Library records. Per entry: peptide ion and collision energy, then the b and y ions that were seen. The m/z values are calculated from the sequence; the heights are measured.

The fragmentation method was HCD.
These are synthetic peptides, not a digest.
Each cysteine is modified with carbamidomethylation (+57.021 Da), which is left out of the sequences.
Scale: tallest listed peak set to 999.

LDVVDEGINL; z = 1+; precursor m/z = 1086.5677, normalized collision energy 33
229.118 460 b2
246.145 210 y2
328.187 999 b3
359.229 20 y3
427.255 160 b4
542.282 160 b5
545.293 20 y5
671.325 60 b6
728.346 240 b7
841.430 30 b8

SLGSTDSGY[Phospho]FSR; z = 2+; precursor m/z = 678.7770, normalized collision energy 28
175.119 40 y1
201.123 410 b2
258.145 180 b3
262.151 40 y2
345.177 60 b4
398.655 10 y6(2+)
409.219 90 y3
456.168 10 y7(2+)
506.692 80 y8(2+)
550.208 40 y9(2+)
578.719 80 y10(2+)
635.261 50 y11(2+)
652.249 120 y4
709.271 300 y5
796.303 549 y6
911.329 559 y7
1012.377 500 y8
1099.409 230 y9
1156.431 999 y10

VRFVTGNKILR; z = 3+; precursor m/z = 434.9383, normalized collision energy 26
175.119 186 y1
201.147 23 y3(2+)
256.177 46 b2
265.195 163 y4(2+)
288.203 418 y2
302.184 46 b5(2+)
322.216 116 y5(2+)
350.727 116 y6(2+)
401.287 999 y3
403.245 70 b3
451.764 23 b8(2+)
502.314 349 b4
508.306 163 b9(2+)
524.319 93 y9(2+)
529.382 279 y4
564.848 46 b10(2+)
603.361 209 b5
643.425 93 y5
660.383 302 b6
700.446 139 y6
774.426 349 b7
801.494 70 y7
902.521 46 b8

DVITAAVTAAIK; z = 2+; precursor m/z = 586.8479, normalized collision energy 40
147.113 184 y1
215.103 999 b2
260.197 163 y2
328.187 163 b3
331.234 245 y3
402.271 265 y4
429.234 82 b4
500.271 20 b5
503.319 387 y5
571.309 20 b6
602.387 245 y6
673.424 428 y7
744.461 530 y8
845.509 754 y9
958.593 163 y10

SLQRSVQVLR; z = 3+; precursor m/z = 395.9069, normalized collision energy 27
175.119 90 y1
201.123 70 b2
288.203 50 y2
387.271 110 y3
429.269 80 y7(2+)
485.283 130 b4
493.299 999 y8(2+)
515.330 150 y4
549.841 80 y9(2+)
572.315 40 b5
671.383 40 b6
701.430 20 y6
799.442 10 b7

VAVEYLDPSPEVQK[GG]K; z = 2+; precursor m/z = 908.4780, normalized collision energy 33
171.113 280 b2
270.181 160 b3
389.251 210 y2
399.224 180 b4
517.309 90 y3
562.287 80 b5
616.378 110 y4
675.371 20 b6
790.398 40 b7
842.473 370 y6
929.505 80 y7
1026.558 999 y8
1141.585 270 y9
1254.669 120 y10
1417.732 90 y11
1546.775 30 y12

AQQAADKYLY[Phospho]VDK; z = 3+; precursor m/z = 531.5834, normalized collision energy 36
147.113 759 y1
200.103 859 b2
262.140 679 y2
328.162 110 b3
361.208 360 y3
504.744 250 y7(2+)
562.257 190 y8(2+)
597.776 300 y9(2+)
604.238 879 y4
633.294 330 y10(2+)
717.322 749 y5
880.385 999 y6
1008.480 190 y7
1123.507 170 y8
1194.544 130 y9
1265.581 50 y10

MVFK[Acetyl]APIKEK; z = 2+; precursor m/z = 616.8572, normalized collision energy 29
147.113 999 y1
231.116 270 b2
276.155 759 y2
404.250 50 y3
479.283 40 b8(2+)
501.803 599 y8(2+)
543.804 30 b9(2+)
548.290 50 b4
551.337 130 y9(2+)
614.387 270 y5
685.424 370 y6
829.464 30 b7
855.530 180 y7
1002.598 470 y8
1086.602 779 b9

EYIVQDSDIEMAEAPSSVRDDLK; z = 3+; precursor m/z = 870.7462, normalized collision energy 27
147.113 30 y1
260.197 200 y2
293.113 629 b2
375.224 30 y3
406.197 350 b3
505.266 80 b4
508.772 70 y9(2+)
544.291 50 y10(2+)
608.812 20 y11(2+)
633.324 20 b5
644.331 40 y12(2+)
646.352 20 y5
709.851 70 y13(2+)
774.372 130 y14(2+)
830.914 120 y15(2+)
832.452 20 y7
888.428 100 y16(2+)
919.484 20 y8
931.944 350 y17(2+)
989.457 819 y18(2+)
1016.537 270 y9
1053.486 849 y19(2+)
1087.574 140 y10
1103.021 999 y20(2+)
1118.507 20 b20(2+)
1159.563 280 y21(2+)
1192.537 20 b10
1216.617 80 y11
1287.654 70 y12
1418.694 50 y13
1547.737 50 y14
1660.821 20 y15

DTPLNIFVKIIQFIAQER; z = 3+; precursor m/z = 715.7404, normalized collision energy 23
217.082 444 b2
427.219 111 b4
432.220 111 y3
446.238 111 y7(2+)
503.257 388 y4
541.262 111 b5
571.334 111 b10(2+)
616.341 277 y5
623.369 111 y10(2+)
627.876 111 b11(2+)
654.346 277 b6
672.904 111 y11(2+)
691.906 111 b12(2+)
746.438 777 y12(2+)
763.410 333 y6
765.440 111 b13(2+)
802.980 333 y13(2+)
821.982 55 b14(2+)
860.001 610 y14(2+)
891.468 388 y7
916.543 111 y15(2+)
965.070 999 y16(2+)
1004.552 55 y8
1141.662 111 b10

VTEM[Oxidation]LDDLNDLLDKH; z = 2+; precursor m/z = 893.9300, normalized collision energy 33
156.077 999 y1
201.123 200 b2
284.172 340 y2
330.166 180 b3
399.199 340 y3
477.201 220 b4
512.283 230 y4
541.777 30 y9(2+)
590.285 50 b5
599.291 40 y10(2+)
625.367 200 y5
655.833 50 y11(2+)
705.312 50 b6
729.351 140 y12(2+)
740.394 140 y6
793.872 80 y13(2+)
820.339 50 b7
844.396 90 y14(2+)
854.437 220 y7
933.423 20 b8
967.521 170 y8
1082.548 220 y9
1162.493 40 b10
1197.575 360 y10
1275.577 20 b11
1310.659 210 y11
1457.694 40 y12
1586.737 20 y13